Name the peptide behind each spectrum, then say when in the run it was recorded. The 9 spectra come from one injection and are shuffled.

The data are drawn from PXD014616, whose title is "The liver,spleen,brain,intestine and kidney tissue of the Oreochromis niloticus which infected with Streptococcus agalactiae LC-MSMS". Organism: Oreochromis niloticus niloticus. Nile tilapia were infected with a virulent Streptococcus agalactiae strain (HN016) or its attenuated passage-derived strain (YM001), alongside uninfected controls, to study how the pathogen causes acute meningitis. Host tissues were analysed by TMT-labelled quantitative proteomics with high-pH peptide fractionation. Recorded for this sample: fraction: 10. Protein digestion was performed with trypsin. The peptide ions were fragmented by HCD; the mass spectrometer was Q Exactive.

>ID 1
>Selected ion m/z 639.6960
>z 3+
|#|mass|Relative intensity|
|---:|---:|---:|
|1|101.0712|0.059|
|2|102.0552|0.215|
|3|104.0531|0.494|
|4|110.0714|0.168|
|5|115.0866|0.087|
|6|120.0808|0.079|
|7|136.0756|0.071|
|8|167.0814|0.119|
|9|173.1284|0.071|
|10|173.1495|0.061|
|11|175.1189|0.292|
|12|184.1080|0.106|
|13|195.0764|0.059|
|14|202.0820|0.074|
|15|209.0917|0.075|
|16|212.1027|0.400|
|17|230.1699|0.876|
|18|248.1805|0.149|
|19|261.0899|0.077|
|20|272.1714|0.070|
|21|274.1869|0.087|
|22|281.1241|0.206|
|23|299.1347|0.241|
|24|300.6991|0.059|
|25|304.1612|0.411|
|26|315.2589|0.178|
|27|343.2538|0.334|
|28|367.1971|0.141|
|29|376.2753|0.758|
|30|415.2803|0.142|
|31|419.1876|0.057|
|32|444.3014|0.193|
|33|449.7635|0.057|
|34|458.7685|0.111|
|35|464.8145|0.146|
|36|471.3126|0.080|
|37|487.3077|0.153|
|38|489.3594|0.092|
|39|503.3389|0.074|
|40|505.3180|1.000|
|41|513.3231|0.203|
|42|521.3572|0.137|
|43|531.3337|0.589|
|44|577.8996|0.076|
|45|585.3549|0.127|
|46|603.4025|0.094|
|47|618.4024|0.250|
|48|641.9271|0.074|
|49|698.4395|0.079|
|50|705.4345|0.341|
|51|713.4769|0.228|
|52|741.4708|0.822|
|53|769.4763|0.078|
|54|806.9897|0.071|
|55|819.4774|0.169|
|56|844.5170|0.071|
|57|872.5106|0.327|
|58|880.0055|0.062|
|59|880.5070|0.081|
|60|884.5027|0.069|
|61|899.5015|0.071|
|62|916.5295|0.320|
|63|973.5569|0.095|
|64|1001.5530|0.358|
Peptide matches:
#1 (+229.16)-ITSPLMEPNSIEK(+229.16)	firm
Fragment ions: 376.2753 is y1; 505.3180 is y2; 618.4024 is y3; 705.4345 is y4; 819.4774 is y5; 916.5295 is y6; 458.7685 is y6 2+; 343.2538 is b1; 444.3014 is b2; 531.3337 is b3; 741.4708 is b5; 872.5106 is b6; 1001.5530 is b7; 487.3077 is y2-H2O; 300.6991 is y3-H2O 2+; 899.5015 is y6-NH3; 449.7635 is y6-H2O 2+; 513.3231 is b3-H2O; 315.2589 is a1; 503.3389 is a3; 713.4769 is a5; 844.5170 is a6; 973.5569 is a7; 184.1080 is internal PN-CO; 202.0820 is internal NS; 212.1027 is internal PN; 261.0899 is internal ME; 281.1241 is internal PNS-H2O; 299.1347 is internal PNS; 102.0552 is imm. E; 104.0531 is imm. M; 230.1699 is tag ion
RT (min): 63.7

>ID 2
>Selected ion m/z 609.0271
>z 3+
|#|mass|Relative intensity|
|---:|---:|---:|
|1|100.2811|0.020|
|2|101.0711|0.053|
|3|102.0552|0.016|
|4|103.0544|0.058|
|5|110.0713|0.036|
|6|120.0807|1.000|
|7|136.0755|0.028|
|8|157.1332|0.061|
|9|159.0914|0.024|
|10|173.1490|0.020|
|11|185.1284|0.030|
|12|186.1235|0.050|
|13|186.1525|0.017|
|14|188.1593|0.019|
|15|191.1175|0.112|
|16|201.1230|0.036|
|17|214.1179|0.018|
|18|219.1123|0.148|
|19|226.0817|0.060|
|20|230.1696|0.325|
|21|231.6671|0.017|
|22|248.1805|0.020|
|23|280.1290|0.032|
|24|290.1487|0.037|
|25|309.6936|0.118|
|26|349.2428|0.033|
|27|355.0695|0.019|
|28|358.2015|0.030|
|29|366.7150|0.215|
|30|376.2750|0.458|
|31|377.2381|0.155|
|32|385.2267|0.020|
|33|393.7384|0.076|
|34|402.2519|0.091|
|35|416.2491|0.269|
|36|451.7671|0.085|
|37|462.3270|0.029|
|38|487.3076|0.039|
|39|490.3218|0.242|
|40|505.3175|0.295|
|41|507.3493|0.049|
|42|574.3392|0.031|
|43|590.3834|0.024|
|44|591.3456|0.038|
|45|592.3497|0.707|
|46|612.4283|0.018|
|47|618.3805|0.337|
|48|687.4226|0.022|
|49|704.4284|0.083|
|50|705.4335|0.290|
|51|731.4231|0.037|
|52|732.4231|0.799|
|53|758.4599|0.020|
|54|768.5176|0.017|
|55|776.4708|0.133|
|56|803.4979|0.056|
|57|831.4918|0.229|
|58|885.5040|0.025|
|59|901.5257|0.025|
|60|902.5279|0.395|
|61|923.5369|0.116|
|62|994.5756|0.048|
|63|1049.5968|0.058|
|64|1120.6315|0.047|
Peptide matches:
#1 (+229.16)-FLQNVAFALSEK(+229.16)	firm
Fragment ions: 376.2750 is y1; 505.3175 is y2; 592.3497 is y3; 705.4335 is y4; 776.4708 is y5; 923.5369 is y6; 994.5756 is y7; 377.2381 is b1; 490.3218 is b2; 618.3805 is b3; 732.4231 is b4; 831.4918 is b5; 902.5279 is b6; 1049.5968 is b7; 1120.6315 is b8; 487.3076 is y2-H2O; 574.3392 is y3-H2O; 687.4226 is y4-H2O; 758.4599 is y5-H2O; 885.5040 is b6-NH3; 349.2428 is a1; 462.3270 is a2; 590.3834 is a3; 704.4284 is a4; 803.4979 is a5; 157.1332 is internal AL-CO; 185.1284 is internal AL; 186.1235 is internal NV-CO; 191.1175 is internal AF-CO; 201.1230 is internal LS; 214.1179 is internal NV; 219.1123 is internal AF; 290.1487 is internal AFA; 101.0711 is imm. Q; 102.0552 is imm. E; 120.0807 is imm. F; 230.1696 is tag ion
RT (min): 88.0

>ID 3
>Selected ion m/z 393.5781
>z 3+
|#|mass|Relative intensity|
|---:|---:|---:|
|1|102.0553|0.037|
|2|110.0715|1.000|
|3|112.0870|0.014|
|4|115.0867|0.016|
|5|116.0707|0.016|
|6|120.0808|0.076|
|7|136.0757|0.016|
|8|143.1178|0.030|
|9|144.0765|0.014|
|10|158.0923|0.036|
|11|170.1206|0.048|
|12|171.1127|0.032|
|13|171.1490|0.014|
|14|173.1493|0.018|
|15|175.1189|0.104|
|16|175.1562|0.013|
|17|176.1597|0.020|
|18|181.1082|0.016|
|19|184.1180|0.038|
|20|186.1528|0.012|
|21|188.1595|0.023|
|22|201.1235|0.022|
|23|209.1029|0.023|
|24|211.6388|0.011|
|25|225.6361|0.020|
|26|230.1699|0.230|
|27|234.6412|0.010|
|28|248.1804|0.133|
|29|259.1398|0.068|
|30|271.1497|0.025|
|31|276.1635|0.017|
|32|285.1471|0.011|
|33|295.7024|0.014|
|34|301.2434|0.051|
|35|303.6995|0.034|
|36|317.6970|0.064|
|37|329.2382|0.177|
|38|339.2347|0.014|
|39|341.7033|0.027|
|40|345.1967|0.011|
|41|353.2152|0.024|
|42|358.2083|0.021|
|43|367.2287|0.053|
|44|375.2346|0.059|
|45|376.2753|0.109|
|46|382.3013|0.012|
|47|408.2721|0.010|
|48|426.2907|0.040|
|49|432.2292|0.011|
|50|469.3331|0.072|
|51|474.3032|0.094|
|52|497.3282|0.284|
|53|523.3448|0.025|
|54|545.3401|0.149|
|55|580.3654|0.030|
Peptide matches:
#1 (+229.16)-VPAHAVVTR	firm
Fragment ions: 175.1189 is y1; 276.1635 is y2; 375.2346 is y3; 474.3032 is y4; 545.3401 is y5; 341.7033 is y6 2+; 329.2382 is b1; 426.2907 is b2; 497.3282 is b3; 317.6970 is b4 2+; 353.2152 is b5 2+; 158.0923 is y1-NH3; 259.1398 is y2-NH3; 358.2083 is y3-NH3; 301.2434 is a1; 469.3331 is a3; 143.1178 is internal AV-CO; 171.1127 is internal AV; 181.1082 is internal AH-CO; 201.1235 is internal VT; 209.1029 is internal AH; 110.0715 is imm. H; 112.0870 is imm. R-NH3; 230.1699 is tag ion
RT (min): 21.1

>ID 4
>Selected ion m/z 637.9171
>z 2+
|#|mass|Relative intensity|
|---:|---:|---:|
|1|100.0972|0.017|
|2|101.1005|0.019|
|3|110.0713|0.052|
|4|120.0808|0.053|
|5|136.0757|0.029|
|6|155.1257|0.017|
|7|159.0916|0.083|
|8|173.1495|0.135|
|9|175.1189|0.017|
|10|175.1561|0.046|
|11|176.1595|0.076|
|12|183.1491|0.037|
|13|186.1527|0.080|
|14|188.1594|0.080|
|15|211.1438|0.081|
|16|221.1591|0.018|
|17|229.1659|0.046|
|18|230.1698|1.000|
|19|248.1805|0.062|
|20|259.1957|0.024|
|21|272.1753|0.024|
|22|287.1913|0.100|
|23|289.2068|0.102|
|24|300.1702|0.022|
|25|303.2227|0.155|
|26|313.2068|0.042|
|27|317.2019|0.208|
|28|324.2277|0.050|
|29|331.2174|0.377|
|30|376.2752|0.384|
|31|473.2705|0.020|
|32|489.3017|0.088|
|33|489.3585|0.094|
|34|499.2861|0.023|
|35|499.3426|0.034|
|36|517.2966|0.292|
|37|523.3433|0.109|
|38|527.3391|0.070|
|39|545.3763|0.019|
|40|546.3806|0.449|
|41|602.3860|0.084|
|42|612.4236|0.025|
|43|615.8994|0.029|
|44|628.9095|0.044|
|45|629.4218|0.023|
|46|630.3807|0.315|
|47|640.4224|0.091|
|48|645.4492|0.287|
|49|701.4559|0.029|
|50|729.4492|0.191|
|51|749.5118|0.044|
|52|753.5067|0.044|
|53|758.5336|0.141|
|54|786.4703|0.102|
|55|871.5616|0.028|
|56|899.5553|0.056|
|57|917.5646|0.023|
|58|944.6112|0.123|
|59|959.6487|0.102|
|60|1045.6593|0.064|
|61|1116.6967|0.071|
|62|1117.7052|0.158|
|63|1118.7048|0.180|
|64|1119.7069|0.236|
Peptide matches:
#1 (+229.16)-TWLVGLK(+229.16)	firm
Fragment ions: 376.2752 is y1; 489.3585 is y2; 546.3806 is y3; 645.4492 is y4; 758.5336 is y5; 944.6112 is y6; 331.2174 is b1; 517.2966 is b2; 630.3807 is b3; 729.4492 is b4; 786.4703 is b5; 899.5553 is b6; 499.2861 is b2-H2O; 303.2227 is a1; 489.3017 is a2; 602.3860 is a3; 701.4559 is a4; 871.5616 is a6; 628.9095 is parent-H2O 2+; 272.1753 is internal WL-CO; 300.1702 is internal WL; 159.0916 is imm. W; 230.1698 is tag ion
Looks chimeric with: (+229.16)-SPLIIFK(+229.16) [z=2] - 523.3433 is y2; 527.3391 is b3; 640.4224 is b4; 749.5118 is y4; 753.5067 is b5; 959.6487 is y6
RT (min): 72.9

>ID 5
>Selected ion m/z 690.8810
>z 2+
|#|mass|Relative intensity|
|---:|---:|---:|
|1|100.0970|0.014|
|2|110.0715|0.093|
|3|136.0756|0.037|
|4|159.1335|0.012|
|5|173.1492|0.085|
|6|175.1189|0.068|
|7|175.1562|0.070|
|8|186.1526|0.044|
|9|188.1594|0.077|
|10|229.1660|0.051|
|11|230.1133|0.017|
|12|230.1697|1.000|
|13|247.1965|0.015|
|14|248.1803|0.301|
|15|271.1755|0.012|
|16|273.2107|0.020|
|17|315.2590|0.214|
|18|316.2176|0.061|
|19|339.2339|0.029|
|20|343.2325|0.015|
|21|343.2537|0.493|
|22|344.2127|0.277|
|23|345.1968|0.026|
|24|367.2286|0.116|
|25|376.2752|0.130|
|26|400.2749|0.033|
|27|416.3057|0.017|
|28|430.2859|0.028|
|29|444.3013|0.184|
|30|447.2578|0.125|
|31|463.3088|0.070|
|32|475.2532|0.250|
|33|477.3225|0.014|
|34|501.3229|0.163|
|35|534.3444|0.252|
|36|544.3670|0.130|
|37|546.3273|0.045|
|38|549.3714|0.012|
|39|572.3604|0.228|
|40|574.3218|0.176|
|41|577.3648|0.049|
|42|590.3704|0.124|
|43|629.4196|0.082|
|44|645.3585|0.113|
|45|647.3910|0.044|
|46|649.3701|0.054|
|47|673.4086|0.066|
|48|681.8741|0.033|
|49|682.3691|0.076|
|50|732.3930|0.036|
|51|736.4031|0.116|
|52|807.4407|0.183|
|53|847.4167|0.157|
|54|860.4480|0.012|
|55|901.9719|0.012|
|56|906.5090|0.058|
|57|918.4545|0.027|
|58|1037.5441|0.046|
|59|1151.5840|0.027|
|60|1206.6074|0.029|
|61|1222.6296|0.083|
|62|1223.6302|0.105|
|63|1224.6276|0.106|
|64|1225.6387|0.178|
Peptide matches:
#1 (+229.16)-NMVASDASK(+229.16)	firm
Fragment ions: 376.2752 is y1; 463.3088 is y2; 534.3444 is y3; 649.3701 is y4; 736.4031 is y5; 807.4407 is y6; 906.5090 is y7; 1037.5441 is y8; 344.2127 is b1; 475.2532 is b2; 574.3218 is b3; 645.3585 is b4; 732.3930 is b5; 847.4167 is b6; 918.4545 is b7; 316.2176 is a1; 447.2578 is a2; 546.3273 is a3; 681.8741 is parent-H2O 2+; 682.3691 is parent-NH3 2+; 230.1697 is tag ion
RT (min): 31.2

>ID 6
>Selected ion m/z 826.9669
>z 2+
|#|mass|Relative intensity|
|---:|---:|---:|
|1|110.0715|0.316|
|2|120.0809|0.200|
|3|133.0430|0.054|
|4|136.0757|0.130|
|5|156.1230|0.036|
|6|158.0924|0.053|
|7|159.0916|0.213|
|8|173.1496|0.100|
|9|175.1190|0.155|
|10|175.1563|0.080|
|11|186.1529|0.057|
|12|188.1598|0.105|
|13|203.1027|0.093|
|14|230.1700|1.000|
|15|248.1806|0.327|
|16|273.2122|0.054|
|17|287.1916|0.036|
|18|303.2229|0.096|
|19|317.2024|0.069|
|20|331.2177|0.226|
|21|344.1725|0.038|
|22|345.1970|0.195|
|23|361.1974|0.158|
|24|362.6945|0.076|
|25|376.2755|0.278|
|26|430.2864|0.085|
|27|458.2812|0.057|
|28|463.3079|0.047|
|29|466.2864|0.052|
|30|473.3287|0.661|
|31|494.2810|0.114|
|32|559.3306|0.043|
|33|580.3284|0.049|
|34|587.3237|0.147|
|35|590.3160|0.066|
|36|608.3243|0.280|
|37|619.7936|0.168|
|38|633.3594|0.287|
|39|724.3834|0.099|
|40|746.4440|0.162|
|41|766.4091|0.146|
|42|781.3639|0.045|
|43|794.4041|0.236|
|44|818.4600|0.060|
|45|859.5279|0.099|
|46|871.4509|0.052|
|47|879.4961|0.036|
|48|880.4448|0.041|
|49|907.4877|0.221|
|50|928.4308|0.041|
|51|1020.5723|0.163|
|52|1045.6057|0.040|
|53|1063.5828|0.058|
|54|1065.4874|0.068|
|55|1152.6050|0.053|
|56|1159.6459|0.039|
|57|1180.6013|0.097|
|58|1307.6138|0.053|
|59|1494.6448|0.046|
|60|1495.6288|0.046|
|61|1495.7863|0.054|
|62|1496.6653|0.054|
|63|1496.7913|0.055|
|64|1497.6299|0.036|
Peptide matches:
#1 (+229.16)-TYNWLLC(+57.02)PK(+229.16)	firm
Fragment ions: 376.2755 is y1; 473.3287 is y2; 633.3594 is y3; 746.4440 is y4; 859.5279 is y5; 1045.6057 is y6; 1159.6459 is y7; 580.3284 is y7 2+; 331.2177 is b1; 494.2810 is b2; 608.3243 is b3; 794.4041 is b4; 907.4877 is b5; 1020.5723 is b6; 1180.6013 is b7; 590.3160 is b3-H2O; 303.2229 is a1; 466.2864 is a2; 766.4091 is a4; 879.4961 is a5; 1152.6050 is a7; 818.4600 is parent-NH3 2+; 133.0430 is imm. C(cam); 136.0757 is imm. Y; 159.0916 is imm. W; 230.1700 is tag ion
Looks chimeric with: (+229.16)-DLEHFFGSEWR [z=2] - 175.1190 is y1; 361.1974 is y2; 458.2812 is b2; 587.3237 is b3; 724.3834 is b4; 781.3639 is y6; 871.4509 is b5; 928.4308 is y7; 1065.4874 is y8; 1307.6138 is y10
RT (min): 74.4

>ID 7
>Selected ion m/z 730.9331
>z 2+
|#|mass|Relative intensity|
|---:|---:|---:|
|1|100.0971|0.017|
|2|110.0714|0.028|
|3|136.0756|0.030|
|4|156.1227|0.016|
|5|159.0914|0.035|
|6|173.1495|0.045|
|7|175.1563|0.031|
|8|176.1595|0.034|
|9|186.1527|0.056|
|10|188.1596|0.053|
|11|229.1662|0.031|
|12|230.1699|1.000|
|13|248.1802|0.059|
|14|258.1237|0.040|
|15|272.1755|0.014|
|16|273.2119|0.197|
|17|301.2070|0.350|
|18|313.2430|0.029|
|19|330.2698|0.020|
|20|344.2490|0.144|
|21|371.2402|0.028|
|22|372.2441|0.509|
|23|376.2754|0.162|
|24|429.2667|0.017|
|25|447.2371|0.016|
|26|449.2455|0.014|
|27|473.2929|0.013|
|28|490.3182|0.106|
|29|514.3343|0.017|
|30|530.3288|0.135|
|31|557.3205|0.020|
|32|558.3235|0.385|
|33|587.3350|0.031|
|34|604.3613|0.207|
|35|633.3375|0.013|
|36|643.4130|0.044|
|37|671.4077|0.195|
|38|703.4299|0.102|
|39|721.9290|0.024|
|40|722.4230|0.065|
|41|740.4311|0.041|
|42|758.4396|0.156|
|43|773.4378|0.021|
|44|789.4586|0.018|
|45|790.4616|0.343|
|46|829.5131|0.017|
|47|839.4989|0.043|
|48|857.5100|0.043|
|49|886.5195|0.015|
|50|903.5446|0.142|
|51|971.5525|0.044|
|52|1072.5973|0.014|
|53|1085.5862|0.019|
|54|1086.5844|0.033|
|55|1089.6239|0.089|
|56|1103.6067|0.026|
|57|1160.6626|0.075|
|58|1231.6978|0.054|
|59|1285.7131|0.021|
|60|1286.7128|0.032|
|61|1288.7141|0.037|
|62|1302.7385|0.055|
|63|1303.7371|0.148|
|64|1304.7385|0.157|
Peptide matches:
#1 (+229.16)-AAWISVNNK(+229.16)	firm
Fragment ions: 376.2754 is y1; 490.3182 is y2; 604.3613 is y3; 703.4299 is y4; 790.4616 is y5; 903.5446 is y6; 1089.6239 is y7; 1160.6626 is y8; 301.2070 is b1; 372.2441 is b2; 558.3235 is b3; 671.4077 is b4; 758.4396 is b5; 857.5100 is b6; 971.5525 is b7; 1085.5862 is b8; 473.2929 is y2-NH3; 587.3350 is y3-NH3; 773.4378 is y5-NH3; 886.5195 is y6-NH3; 1072.5973 is y7-NH3; 740.4311 is b5-H2O; 839.4989 is b6-H2O; 273.2119 is a1; 344.2490 is a2; 530.3288 is a3; 643.4130 is a4; 829.5131 is a6; 721.9290 is parent-H2O 2+; 722.4230 is parent-NH3 2+; 258.1237 is internal AW; 159.0914 is imm. W; 230.1699 is tag ion
RT (min): 53.4

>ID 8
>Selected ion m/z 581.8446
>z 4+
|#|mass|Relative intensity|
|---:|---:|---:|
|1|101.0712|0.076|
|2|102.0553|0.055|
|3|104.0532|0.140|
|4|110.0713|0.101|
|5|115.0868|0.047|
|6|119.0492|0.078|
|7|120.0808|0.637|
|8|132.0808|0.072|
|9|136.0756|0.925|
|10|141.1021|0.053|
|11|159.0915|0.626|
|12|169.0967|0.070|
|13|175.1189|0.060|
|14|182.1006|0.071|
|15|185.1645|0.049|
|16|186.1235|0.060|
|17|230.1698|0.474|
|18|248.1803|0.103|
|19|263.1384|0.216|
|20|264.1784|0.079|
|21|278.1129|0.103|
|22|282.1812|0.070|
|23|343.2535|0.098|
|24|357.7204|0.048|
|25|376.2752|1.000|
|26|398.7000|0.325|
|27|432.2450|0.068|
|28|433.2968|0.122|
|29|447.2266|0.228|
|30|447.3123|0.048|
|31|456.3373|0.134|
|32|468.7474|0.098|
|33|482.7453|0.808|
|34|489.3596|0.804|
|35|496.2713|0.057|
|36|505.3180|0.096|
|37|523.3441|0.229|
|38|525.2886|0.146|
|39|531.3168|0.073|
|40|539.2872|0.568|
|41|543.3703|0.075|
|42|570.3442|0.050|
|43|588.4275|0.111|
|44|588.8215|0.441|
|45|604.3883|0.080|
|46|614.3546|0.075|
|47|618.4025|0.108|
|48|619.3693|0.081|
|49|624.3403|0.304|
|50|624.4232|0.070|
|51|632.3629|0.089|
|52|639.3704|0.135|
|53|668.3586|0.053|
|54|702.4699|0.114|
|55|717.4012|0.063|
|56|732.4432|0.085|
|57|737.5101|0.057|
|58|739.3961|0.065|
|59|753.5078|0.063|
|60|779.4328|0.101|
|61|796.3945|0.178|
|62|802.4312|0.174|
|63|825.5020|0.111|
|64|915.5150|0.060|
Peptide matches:
#1 (+229.16)-EHWNPAIVALVYNVLK(+229.16)	firm
Fragment ions: 376.2752 is y1; 489.3596 is y2; 588.4275 is y3; 702.4699 is y4; 496.2713 is b2; 796.3945 is b4; 398.7000 is b4 2+; 447.2266 is b5 2+; 482.7453 is b6 2+; 539.2872 is b7 2+; 588.8215 is b8 2+; 624.3403 is b9 2+; 141.1021 is internal PA-CO; 169.0967 is internal PA; 263.1384 is internal VY; 278.1129 is internal YN; 282.1812 is internal PAI; 102.0553 is imm. E; 110.0713 is imm. H; 136.0756 is imm. Y; 159.0915 is imm. W; 230.1698 is tag ion
RT (min): 90.0

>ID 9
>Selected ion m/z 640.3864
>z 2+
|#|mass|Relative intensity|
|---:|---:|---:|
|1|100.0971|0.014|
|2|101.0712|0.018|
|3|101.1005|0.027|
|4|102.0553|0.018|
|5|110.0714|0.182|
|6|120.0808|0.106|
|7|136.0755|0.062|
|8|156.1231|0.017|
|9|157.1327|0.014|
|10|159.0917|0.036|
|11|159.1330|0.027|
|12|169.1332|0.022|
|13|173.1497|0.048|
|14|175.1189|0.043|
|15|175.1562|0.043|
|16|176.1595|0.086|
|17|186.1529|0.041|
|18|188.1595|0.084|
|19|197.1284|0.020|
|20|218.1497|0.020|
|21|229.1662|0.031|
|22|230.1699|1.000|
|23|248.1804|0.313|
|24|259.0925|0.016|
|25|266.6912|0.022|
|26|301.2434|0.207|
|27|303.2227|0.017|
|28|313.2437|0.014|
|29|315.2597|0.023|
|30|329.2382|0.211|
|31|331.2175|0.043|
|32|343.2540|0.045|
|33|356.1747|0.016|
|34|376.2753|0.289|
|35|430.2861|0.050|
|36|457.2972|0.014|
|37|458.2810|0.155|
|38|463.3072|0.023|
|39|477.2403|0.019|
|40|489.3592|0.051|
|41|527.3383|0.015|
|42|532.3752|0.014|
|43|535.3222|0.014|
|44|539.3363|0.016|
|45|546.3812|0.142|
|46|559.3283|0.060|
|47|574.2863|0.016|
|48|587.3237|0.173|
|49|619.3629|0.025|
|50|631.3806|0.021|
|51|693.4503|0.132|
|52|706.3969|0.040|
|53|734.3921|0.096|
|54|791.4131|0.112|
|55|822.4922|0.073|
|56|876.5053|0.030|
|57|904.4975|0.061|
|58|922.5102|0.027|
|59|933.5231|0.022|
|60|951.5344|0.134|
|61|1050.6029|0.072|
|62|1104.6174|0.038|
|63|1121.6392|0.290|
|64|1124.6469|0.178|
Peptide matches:
#1 (+229.16)-VEEFGLK(+229.16)	firm
Fragment ions: 376.2753 is y1; 489.3592 is y2; 546.3812 is y3; 693.4503 is y4; 822.4922 is y5; 951.5344 is y6; 329.2382 is b1; 458.2810 is b2; 587.3237 is b3; 734.3921 is b4; 791.4131 is b5; 904.4975 is b6; 933.5231 is y6-H2O; 301.2434 is a1; 430.2861 is a2; 559.3283 is a3; 706.3969 is a4; 876.5053 is a6; 631.3806 is parent-H2O 2+; 102.0553 is imm. E; 120.0808 is imm. F; 230.1699 is tag ion
RT (min): 58.0